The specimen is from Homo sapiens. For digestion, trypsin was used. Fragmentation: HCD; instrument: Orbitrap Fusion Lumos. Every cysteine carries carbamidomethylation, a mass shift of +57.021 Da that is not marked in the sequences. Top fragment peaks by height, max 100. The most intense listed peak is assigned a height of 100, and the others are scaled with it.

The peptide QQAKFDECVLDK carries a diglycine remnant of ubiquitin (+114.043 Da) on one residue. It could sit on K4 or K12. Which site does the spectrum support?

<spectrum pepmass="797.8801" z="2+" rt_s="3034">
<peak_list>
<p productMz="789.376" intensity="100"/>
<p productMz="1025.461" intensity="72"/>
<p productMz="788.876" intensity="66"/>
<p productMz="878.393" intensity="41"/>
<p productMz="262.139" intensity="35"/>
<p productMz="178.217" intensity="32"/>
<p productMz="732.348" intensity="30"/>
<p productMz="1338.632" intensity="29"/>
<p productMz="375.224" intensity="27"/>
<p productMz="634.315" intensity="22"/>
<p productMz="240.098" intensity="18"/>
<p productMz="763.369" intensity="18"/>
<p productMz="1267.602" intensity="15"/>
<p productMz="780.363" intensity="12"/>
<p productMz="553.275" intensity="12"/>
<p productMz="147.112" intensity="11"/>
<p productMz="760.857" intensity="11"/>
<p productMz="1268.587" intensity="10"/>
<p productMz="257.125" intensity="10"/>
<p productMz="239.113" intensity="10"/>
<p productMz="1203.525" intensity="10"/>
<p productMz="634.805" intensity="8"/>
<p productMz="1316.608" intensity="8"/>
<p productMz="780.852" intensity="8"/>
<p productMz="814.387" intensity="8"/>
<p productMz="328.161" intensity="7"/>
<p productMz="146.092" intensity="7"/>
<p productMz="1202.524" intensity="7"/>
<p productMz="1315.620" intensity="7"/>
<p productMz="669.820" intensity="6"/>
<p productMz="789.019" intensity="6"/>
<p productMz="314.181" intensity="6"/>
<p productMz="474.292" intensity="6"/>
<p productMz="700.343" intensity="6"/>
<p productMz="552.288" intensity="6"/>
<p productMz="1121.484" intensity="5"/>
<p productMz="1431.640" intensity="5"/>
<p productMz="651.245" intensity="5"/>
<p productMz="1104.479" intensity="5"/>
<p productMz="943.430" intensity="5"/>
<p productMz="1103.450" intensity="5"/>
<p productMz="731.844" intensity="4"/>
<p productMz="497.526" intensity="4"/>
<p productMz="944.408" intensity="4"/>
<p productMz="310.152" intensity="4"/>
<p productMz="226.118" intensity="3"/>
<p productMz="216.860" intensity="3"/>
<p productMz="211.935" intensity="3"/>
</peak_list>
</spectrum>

K4 fits y2 at 262.139, y7 at 878.393 and y8 at 1025.461; the alternative, K12, fails to. Localized to K4: QQAK(gg)FDECVLDK.

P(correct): 99%
Ions assigned: y1 147.112, b2-H2O 239.113, b2-NH3 240.098, b2 257.125, y2 262.139, b3-H2O 310.152, internal-AK(gg) 314.181, b3 328.161, y3 375.224, y4 474.292, b4-H2O 552.288, b4-NH3 553.275, y5 634.315, y10^2 669.820, b5-NH3 700.343, y6 763.369, prec-H2O^2 788.876, prec-NH3^2 789.376, b6-H2O 814.387, y7 878.393, b7-H2O 943.430, b7-NH3 944.408, y8 1025.461, b8-H2O 1103.450, b9-H2O 1202.524, b9-NH3 1203.525, y9 1267.602, b10-H2O 1315.620, b10-NH3 1316.608, y10 1338.632, b11-NH3 1431.640